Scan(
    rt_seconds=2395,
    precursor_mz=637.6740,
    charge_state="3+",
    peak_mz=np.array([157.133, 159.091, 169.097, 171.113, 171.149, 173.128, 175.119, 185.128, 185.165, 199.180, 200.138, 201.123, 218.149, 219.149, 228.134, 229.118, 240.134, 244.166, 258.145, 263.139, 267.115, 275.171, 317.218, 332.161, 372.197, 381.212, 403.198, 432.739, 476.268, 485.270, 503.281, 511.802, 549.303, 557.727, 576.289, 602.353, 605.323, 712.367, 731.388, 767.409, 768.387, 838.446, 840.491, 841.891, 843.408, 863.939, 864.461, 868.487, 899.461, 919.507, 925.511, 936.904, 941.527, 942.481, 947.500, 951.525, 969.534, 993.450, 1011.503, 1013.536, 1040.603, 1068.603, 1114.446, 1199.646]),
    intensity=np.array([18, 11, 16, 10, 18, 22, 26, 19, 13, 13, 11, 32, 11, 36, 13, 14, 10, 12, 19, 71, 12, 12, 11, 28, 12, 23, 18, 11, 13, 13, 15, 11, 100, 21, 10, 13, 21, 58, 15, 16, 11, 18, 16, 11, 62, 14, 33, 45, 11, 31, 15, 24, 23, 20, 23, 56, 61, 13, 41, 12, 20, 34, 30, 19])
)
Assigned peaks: y2 at 218.15, y3 at 381.21, y5 at 549.30, y6 at 712.37, y7 at 843.41, y8 at 942.48, y15++ at 863.94, y16++ at 899.46, b2 at 185.13, b8 at 868.49, b9 at 969.53, b9++ at 485.27, b10 at 1068.60, b11 at 1199.65, y2-H2O at 200.14, y2-NH3 at 201.12, b4-NH3++ at 219.15, b9-H2O at 951.53, b9-H2O++ at 476.27, a2 at 157.13, a8 at 840.49, a10 at 1040.60, PA internal at 169.10, TVM internal at 332.16, PAYA internal at 403.20
Ranked matches: {"IAIRPTSETVMYPAYAK": 0.99}
Matched intensity: 51%
Backbone bonds with an ion: 9 of 16
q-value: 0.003
Peptide ends: one end was not made by the enzyme

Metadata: The digesting enzyme was trypsin. MS instrument: Orbitrap Fusion Lumos.